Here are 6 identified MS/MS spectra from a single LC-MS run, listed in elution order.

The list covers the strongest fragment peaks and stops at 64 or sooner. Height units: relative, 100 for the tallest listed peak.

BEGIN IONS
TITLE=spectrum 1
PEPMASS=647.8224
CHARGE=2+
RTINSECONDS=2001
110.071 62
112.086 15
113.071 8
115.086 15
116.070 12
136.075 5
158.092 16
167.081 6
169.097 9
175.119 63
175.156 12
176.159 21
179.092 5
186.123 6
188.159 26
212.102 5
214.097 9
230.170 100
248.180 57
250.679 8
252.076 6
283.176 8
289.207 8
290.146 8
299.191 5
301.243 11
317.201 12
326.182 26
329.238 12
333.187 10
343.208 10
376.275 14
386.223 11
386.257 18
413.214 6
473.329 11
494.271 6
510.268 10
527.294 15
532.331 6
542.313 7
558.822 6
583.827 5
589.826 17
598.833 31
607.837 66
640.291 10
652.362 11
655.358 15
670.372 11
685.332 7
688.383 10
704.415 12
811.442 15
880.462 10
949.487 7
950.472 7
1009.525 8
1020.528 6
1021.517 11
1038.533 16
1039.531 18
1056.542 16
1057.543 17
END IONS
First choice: (+229.16)-SS(+79.97)GVQPSPAR, 95%
Elemental formula: C48[13C]4H89N15[15N]O20P
Source protein: Disabled homolog 2-interacting protein (DAB2IP, Q5VWQ8)
Protein positions: 716-725
Order not shown by the fragments: G3-V4, P6-S7, P8-A9
Labelled peaks:
| m/z | ion |
|---|---|
| 175.119 | y1 |
| 343.208 | y3 |
| 527.294 | y5 |
| 655.358 | y6 |
| 811.442 | y8 |
| 317.201 | b1 |
| 640.291 | b4 |
| 158.092 | y1-NH3 |
| 326.182 | y3-NH3 |
| 413.214 | y4-NH3 |
| 510.268 | y5-NH3 |
| 880.462 | y9-H3PO4 |
| 386.223 | b2-H3PO4 |
| 542.313 | b4-H3PO4 |
| 670.372 | b5-H3PO4 |
| 289.207 | a1 |
| 598.833 | p-H3PO4++ |
| 112.086 | immonium R-NH3 |
| 230.170 | whole tag |

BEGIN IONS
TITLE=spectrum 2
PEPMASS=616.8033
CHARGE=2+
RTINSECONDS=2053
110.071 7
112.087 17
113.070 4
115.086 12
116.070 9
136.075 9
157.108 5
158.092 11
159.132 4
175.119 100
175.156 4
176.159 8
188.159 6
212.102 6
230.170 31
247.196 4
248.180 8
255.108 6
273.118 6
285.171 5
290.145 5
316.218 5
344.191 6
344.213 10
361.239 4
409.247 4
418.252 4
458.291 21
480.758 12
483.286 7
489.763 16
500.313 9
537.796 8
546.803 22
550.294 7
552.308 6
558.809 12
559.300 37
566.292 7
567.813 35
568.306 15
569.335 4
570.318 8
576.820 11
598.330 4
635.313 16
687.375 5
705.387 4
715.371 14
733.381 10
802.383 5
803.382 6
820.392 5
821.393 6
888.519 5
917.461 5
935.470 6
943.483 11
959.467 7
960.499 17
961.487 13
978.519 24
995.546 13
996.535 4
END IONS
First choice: (+229.16)-NRS(+79.97)YIDR, 99%
Elemental formula: C46[13C]4H83N15[15N]O18P
Source protein: ATP-dependent DNA/RNA helicase DHX36 (DHX36, Q9H2U1)
Protein positions: 159-165
Order not shown by the fragments: Y4-I5
Labelled peaks:
| m/z | ion |
|---|---|
| 175.119 | y1 |
| 290.145 | y2 |
| 566.292 | y4 |
| 344.213 | b1 |
| 500.313 | b2 |
| 157.108 | y1-H2O |
| 158.092 | y1-NH3 |
| 273.118 | y2-NH3 |
| 635.313 | y5-H3PO4 |
| 483.286 | b2-NH3 |
| 569.335 | b3-H3PO4 |
| 480.758 | b6-H3PO4++ |
| 316.218 | a1 |
| 567.813 | p-H3PO4++ |
| 112.087 | immonium R-NH3 |
| 136.075 | immonium Y |
| 230.170 | whole tag |

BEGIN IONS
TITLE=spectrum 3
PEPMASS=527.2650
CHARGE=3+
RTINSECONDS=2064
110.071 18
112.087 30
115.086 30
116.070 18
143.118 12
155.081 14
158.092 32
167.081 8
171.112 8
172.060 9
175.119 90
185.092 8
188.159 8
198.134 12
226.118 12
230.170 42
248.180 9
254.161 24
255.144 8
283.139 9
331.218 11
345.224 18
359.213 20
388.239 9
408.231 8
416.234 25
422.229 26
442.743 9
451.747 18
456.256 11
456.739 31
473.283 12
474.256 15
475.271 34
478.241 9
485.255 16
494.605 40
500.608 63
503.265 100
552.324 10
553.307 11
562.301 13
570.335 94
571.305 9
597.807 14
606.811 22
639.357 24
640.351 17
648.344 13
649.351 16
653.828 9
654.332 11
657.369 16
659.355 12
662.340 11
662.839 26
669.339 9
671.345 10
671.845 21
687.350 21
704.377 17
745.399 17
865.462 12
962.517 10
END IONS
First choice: (+229.16)-EGSPSRS(+79.97)PQGLR, 98%
Elemental formula: C59[13C]4H108N20[15N]O24P
Source protein: Ankyrin repeat domain-containing protein SOWAHB (SOWAHB, A6NEL2)
Protein positions: 448-459
Order not shown by the fragments: P4-S5, G10-L11
Labelled peaks:
| m/z | ion |
|---|---|
| 175.119 | y1 |
| 345.224 | y3 |
| 473.283 | y4 |
| 570.335 | y5 |
| 359.213 | b1 |
| 416.234 | b2 |
| 503.265 | b3 |
| 687.350 | b5 |
| 422.229 | b6++ |
| 158.092 | y1-NH3 |
| 456.256 | y4-NH3 |
| 553.307 | y5-NH3 |
| 639.357 | y6-H3PO4 |
| 562.301 | y11-H3PO4++ |
| 485.255 | b3-H2O |
| 669.339 | b5-H2O |
| 456.739 | b7-H3PO4++ |
| 597.807 | b10-H3PO4++ |
| 331.218 | a1 |
| 388.239 | a2 |
| 475.271 | a3 |
| 659.355 | a5 |
| 494.605 | p-H3PO4+++ |
| 143.118 | internal-GL-CO |
| 167.081 | internal-SP-H2O |
| 171.112 | internal-GL |
| 185.092 | internal-SP |
| 226.118 | internal-PQ |
| 283.139 | internal-PQG |
| 112.087 | immonium R-NH3 |
| 230.170 | whole tag |

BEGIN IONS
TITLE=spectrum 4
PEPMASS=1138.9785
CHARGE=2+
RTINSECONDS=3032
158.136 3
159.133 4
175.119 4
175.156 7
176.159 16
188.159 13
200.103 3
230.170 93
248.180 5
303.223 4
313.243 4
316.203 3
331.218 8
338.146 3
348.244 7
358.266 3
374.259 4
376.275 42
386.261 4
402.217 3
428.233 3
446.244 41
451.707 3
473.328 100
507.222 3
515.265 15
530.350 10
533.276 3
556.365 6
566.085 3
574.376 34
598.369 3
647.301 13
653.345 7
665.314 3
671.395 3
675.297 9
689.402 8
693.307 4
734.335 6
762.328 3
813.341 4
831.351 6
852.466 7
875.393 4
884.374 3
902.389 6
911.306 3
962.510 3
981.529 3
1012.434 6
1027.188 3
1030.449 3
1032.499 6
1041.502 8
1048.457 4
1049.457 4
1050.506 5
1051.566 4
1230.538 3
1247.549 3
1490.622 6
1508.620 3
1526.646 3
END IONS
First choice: (+229.16)-TDSC(+57.02)S(+79.97)S(+79.97)AQAQYDTPK(+229.16), 98%
Elemental formula: C82[13C]8H145N21[15N]2O39P2S
Source protein: Discoidin, CUB and LCCL domain-containing protein 2 (DCBLD2, Q96PD2)
Protein positions: 722-736
Order not shown by the fragments: S5-Q8, A9-Q10
Labelled peaks:
| m/z | ion |
|---|---|
| 376.275 | y1 |
| 473.328 | y2 |
| 574.376 | y3 |
| 689.402 | y4 |
| 852.466 | y5 |
| 1051.566 | y7 |
| 331.218 | b1 |
| 446.244 | b2 |
| 533.276 | b3 |
| 693.307 | b4 |
| 358.266 | y1-H2O |
| 556.365 | y3-H2O |
| 671.395 | y4-H2O |
| 962.510 | y6-H2O |
| 428.233 | b2-H2O |
| 515.265 | b3-H2O |
| 675.297 | b4-H2O |
| 762.328 | b5-H3PO4 |
| 303.223 | a1 |
| 665.314 | a4 |
| 200.103 | internal-AQ |
| 230.170 | whole tag |

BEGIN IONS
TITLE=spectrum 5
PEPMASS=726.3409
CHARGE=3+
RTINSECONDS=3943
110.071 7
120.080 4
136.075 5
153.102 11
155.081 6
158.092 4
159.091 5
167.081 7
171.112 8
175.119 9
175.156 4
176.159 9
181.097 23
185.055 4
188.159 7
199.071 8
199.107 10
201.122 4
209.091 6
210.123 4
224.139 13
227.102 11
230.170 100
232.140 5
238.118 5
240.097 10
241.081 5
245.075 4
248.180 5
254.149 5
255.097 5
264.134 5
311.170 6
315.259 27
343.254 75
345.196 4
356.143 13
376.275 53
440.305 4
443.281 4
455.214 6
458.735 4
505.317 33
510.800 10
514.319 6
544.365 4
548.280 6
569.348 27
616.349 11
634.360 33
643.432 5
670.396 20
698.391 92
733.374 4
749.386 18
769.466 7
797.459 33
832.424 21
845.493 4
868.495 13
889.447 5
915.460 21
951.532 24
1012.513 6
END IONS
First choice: (+229.16)-LPEEVAT(+79.97)PTT(+79.97)DEEK(+229.16), 85%; alternatively (+229.16)-LPEEVAT(+79.97)PT(+79.97)TDEEK(+229.16), 10%
Elemental formula: C82[13C]8H149N17[15N]2O38P2
Source protein: DNA-directed RNA polymerase I subunit RPA1 (POLR1A, O95602)
Protein positions: 351-364
Order not shown by the fragments: T7-T10
Labelled peaks for the leading candidate:
| m/z | ion |
|---|---|
| 376.275 | y1 |
| 505.317 | y2 |
| 634.360 | y3 |
| 749.386 | y4 |
| 343.254 | b1 |
| 440.305 | b2 |
| 569.348 | b3 |
| 698.391 | b4 |
| 797.459 | b5 |
| 868.495 | b6 |
| 616.349 | y3-H2O |
| 832.424 | y5-H3PO4 |
| 951.532 | b7-H3PO4 |
| 315.259 | a1 |
| 670.396 | a4 |
| 769.466 | a5 |
| 171.112 | internal-VA |
| 181.097 | internal-PT-H2O |
| 199.107 | internal-PT |
| 209.091 | internal-PE-H2O |
| 227.102 | internal-PE |
| 245.075 | internal-DE |
| 356.143 | internal-PEE |
| 455.214 | internal-PEEV |
| 230.170 | whole tag |

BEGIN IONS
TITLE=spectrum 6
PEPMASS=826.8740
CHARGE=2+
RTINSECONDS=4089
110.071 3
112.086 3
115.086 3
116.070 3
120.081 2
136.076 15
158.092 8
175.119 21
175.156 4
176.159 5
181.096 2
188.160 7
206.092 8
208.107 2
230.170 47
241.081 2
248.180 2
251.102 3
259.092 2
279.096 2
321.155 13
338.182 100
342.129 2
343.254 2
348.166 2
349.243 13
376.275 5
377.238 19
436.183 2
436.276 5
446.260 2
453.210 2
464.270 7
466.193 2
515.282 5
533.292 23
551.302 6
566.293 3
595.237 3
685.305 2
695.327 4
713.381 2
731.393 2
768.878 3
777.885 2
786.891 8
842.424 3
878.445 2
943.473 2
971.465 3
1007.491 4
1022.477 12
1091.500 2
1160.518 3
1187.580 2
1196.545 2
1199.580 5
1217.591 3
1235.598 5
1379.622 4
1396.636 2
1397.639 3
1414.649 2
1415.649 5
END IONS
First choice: (+229.16)-FSS(+79.97)PTEELDYR, 90%; alternatively (+229.16)-FSSPT(+79.97)EELDYR, 5%
Elemental formula: C67[13C]4H107N15[15N]O27P
Source protein: Transforming acidic coiled-coil-containing protein 2 (TACC2, O95359)
Protein positions: 2510-2520
Order not shown by the fragments: P4-E7
Labelled peaks for the leading candidate:
| m/z | ion |
|---|---|
| 175.119 | y1 |
| 338.182 | y2 |
| 453.210 | y3 |
| 566.293 | y4 |
| 1022.477 | y8 |
| 595.237 | y9++ |
| 377.238 | b1 |
| 464.270 | b2 |
| 158.092 | y1-NH3 |
| 321.155 | y2-NH3 |
| 436.183 | y3-NH3 |
| 1091.500 | y9-H3PO4 |
| 446.260 | b2-H2O |
| 533.292 | b3-H3PO4 |
| 731.393 | b5-H3PO4 |
| 1217.591 | b9-H3PO4 |
| 349.243 | a1 |
| 436.276 | a2 |
| 777.885 | p-H3PO4++ |
| 241.081 | internal-EE-H2O |
| 251.102 | internal-DY-CO |
| 259.092 | internal-EE |
| 279.096 | internal-DY |
| 685.305 | internal-PTEELD |
| 112.086 | immonium R-NH3 |
| 120.081 | immonium F |
| 136.076 | immonium Y |
| 230.170 | whole tag |

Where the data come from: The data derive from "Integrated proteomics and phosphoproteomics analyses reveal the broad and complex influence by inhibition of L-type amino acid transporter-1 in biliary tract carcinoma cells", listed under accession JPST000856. Derived from Homo sapiens. Cells treated with JPH203 for 1 day; proteins digested, TMT-labelled, phosphopeptides enriched by immobilized metal affinity chromatography (IMAC) or whole proteome analysed; fractionated; LC-MS/MS on Q Exactive with MS2-based TMT quantitation. Sample conditions: strain: KKU-213; material: biliary tract cancer cells; extract: IMAC phosphopeptide enrichment. Protein digestion was performed with trypsin. Acquisition was done on Q Exactive.